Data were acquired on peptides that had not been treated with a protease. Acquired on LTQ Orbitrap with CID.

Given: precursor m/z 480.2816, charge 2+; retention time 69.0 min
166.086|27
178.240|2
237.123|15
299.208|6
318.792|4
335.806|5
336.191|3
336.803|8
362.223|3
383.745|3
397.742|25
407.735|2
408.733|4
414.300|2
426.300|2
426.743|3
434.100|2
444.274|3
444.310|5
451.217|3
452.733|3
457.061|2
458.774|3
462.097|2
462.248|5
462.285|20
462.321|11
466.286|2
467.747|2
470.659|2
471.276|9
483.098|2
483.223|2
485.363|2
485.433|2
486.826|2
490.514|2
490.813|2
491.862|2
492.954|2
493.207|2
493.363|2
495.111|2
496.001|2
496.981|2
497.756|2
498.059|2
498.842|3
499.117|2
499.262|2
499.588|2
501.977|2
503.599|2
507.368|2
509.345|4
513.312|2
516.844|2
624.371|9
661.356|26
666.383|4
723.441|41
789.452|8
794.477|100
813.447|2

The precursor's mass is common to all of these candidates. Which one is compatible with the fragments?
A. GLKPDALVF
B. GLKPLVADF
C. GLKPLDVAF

Selected: C, GLKPLDVAF. Match counts for b and y ions: 6 for A, 8 for B and 13 for C.

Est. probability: 0.99
Peaks accounted for: y1 166.086 | y2 237.123 | b3 299.208 | y3 336.191 | b7^2+ 362.223 | b8^2+ 397.742 | y4 451.217 | precursor-H2O^2+ 471.276 | b5 509.345 | b6 624.371 | y6 661.356 | b7 723.441 | y7 789.452 | b8 794.477